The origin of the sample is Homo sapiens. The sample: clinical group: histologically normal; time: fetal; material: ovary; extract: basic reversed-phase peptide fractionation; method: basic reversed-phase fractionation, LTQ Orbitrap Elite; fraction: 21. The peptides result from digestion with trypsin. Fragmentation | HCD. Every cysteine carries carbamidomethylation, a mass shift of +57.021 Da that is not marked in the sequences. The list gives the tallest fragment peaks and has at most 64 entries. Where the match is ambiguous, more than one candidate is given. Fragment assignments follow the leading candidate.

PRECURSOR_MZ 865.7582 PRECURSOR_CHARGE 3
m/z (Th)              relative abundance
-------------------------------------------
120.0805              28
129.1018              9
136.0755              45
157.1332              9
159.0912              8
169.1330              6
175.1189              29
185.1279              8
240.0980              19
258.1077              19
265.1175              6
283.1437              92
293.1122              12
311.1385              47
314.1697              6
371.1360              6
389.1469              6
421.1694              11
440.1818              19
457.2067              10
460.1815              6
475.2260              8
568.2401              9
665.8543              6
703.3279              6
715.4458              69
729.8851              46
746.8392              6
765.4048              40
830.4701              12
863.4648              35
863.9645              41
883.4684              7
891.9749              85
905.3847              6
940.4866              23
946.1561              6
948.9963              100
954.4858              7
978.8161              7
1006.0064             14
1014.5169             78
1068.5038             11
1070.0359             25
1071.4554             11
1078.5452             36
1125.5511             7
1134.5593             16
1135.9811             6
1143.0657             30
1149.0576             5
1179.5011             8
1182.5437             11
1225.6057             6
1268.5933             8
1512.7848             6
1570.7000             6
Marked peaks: 120.0805 Imm-F, 136.0755 Imm-Y, 175.1189 y(1), 240.0980 internal EQ-H2O, 258.1077 internal EQ, 265.1175 internal YE-CO, 283.1437 a(2), 293.1122 internal YE, 311.1385 b(2), 371.1360 internal EQM-H2O, 389.1469 internal EQM, 421.1694 internal YEQ, 440.1818 b(3), 568.2401 b(4), 665.8543 y(12)++, 715.4458 y(7), 729.8851 y(14)++, 765.4048 y(15)++, 830.4701 y(8), 863.4648 y(17)++, 863.9645 y(17)++ iso1, 883.4684 y(18)-NH3++, 891.9749 y(18)++, 940.4866 y(19)-NH3++, 948.9963 y(19)++, 1006.0064 y(20)-NH3++, 1014.5169 y(20)++, 1070.0359 y(21)-NH3++, 1078.5452 y(21)++, 1134.5593 y(22)-NH3++, 1143.0657 y(22)++, 1512.7848 y(15)-NH3
First choice: FYEQMNGPVAGASRQEN[Deamidated]GASVILR
Posterior probability: 0.99
Mods: deamidation on N17
Chemical formula: C111H175N33O37S
Mass error: -0.8 ppm
Protein match: Elongation factor 1-delta (EEF1D, P29692)
Protein's organism: Homo sapiens
Measured neutral mass: 2594.253 Da
Order taken from the database: F1-Y2, P8-V9, G11-A12, S13-E16, G18-L23